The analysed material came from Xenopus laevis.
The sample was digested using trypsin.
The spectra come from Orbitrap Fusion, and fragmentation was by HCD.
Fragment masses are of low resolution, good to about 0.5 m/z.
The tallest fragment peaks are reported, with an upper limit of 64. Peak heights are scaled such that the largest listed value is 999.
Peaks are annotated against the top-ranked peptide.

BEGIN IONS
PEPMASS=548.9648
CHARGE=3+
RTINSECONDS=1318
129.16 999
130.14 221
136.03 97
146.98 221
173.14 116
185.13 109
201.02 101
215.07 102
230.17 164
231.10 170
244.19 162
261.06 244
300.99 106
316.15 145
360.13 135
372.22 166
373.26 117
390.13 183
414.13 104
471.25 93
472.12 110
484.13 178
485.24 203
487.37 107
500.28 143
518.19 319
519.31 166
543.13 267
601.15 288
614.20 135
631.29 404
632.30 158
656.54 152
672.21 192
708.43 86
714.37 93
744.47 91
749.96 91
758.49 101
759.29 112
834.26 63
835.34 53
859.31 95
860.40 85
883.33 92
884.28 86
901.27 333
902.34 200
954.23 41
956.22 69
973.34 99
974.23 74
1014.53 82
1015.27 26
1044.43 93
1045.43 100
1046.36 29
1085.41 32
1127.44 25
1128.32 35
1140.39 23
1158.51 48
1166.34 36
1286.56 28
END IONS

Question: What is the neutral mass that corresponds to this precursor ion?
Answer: 1643.873 Da; that is (m/z − 1.00728) times 3.

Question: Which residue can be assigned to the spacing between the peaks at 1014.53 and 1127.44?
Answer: The gap comes to 112.91. The residue that fits is leucine or isoleucine (L/I), residue mass 113.08.

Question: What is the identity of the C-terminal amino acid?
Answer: K, that is, lysine.

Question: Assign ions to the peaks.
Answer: 146.98 = y1+, 261.06 = y2+, 390.13 = y3+, 518.19 = y4+, 631.29 = y5+, 316.15 = y5++, 744.47 = y6+, 859.31 = y7+, 973.34 = y8+, 487.37 = y8++, 1044.43 = y9+, 1286.56 = y11+, 708.43 = y12++, 759.29 = y13++, 230.17 = b2+, 601.15 = b5+, 300.99 = b5++, 672.21 = b6+, 901.27 = b8+, 1014.53 = b9+, 1127.44 = b10+, 129.16 = y1-H2O+, 883.33 = b8-H2O+, 749.96 = b13++ or y13-H2O++, 543.13 = precursor-H2O+++, 632.30 = y5+ 13C, 902.34 = b8+ 13C, 974.23 = y8+ 13C

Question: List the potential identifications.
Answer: KTEEIANDIIKENK (confidence 0.99)

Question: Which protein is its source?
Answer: Alanine--tRNA ligase (LOC100158432, B1WBD3), residues 651 to 664 (shared; other genes: 1).

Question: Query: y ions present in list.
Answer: y1, y2, y3, y4, y5, y6, y7, y8, y9, y11, y12 and y13.

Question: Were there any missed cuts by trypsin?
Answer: Missed after K1 and K11; count 2.